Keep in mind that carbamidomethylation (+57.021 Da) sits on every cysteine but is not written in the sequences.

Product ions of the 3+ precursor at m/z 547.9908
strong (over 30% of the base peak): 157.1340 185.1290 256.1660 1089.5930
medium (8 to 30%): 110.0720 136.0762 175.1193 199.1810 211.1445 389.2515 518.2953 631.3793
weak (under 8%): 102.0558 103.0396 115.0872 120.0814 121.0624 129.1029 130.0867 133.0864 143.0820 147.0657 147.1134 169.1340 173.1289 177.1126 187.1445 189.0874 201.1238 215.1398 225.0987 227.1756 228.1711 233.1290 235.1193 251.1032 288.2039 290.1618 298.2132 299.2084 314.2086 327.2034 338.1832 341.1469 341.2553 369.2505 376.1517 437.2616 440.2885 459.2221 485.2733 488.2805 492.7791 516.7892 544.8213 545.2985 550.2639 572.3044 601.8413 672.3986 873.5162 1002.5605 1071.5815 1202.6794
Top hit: AIAALISEK[+114.0429]LETLR
Est. probability: 99%
Alternative assignments: none
Modified residues: a diglycine remnant of ubiquitin on K9
Chemical formula: C72H128N20O23
Bonds covered: 12 of 13
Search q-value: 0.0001
Protein: DnaJ homolog subfamily C member 10 (DNAJC10, Q8IXB1)
Taxon: Homo sapiens
Residues whose order the peaks leave open: A1-I2
Fragment assignments: 157.1340 a2+, 256.1660 b3+, 185.1290 b2+, 1089.5930 y8+, 631.3793 y5+, 518.2953 y4+, 389.2515 y3+, 199.1810 int. LI-CO, 175.1193 y1+, 873.5162 y6+, 1002.5605 y7+, 545.2985 y8++, 327.2034 b4+, 1202.6794 y9+, 143.0820 int. AA, 601.8413 y9++, 288.2039 y2+, 227.1756 int. LI, 201.1238 int. IS, 437.2616 y6++, 459.2221 int. SEK[+114.0429], 115.0872 int. AA-CO, 369.2505 int. IAAL, 1071.5815 y8-H2O+, 572.3044 int. ISEK[+114.0429], 492.7791 y7-H2O++, 440.2885 b5+, 298.2132 int. ALI, 173.1289 int. IS-CO, 299.2084 a4+, 215.1398 int. TL, 485.2733 int. EK[+114.0429]L, 102.0558 imm. E, 187.1445 int. TL-CO, 228.1711 a3+, 314.2086 int. LIS

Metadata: The material is from Homo sapiens. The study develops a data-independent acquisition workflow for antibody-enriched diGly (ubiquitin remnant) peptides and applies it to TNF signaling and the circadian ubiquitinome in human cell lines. Sample conditions: strain: U2OS; material: cells; treatment: MG132 (proteasome inhibitor); dose: 10 µM; time: 4 h; medium: DMEM with 10% fetal bovine serum; extract: diGly (K-ε-GG) antibody enrichment; fraction: pool P1. Cleavage enzyme: trypsin. Instrument used: Q Exactive. Fragmentation used: HCD.